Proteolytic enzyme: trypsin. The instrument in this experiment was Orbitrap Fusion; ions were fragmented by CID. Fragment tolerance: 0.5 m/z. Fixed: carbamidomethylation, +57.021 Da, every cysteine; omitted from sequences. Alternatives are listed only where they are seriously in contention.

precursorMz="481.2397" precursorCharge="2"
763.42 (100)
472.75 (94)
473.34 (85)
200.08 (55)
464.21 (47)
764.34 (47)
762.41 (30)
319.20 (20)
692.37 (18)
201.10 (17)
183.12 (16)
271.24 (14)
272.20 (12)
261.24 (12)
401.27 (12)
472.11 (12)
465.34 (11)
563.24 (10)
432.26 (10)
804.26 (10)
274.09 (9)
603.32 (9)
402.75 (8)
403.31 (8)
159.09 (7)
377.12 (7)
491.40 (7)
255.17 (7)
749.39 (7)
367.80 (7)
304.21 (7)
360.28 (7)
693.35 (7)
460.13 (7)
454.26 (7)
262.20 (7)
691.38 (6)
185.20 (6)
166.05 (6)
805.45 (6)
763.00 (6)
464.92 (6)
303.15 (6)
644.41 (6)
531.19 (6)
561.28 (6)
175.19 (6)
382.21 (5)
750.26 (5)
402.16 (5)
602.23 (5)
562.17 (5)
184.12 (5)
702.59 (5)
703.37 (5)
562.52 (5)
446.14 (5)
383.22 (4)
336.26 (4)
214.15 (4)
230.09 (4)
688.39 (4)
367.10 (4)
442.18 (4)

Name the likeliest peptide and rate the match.
AQAEAMVNK
How sure: 99%

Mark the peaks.
183.12 -> b(2)-NH3, 200.08 -> b(2), 261.24 -> y(2), 271.24 -> b(3), 360.28 -> y(3), 382.21 -> b(4)-H2O, 454.26 -> b(5)-NH3, 472.11 -> parent-H2O(2+), 491.40 -> y(4), 602.23 -> b(6), 691.38 -> y(6), 762.41 -> y(7)

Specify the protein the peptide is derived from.
STI1 domain-containing protein (AB1Y20_018461, A0AB34JSD3), residues 212 to 220.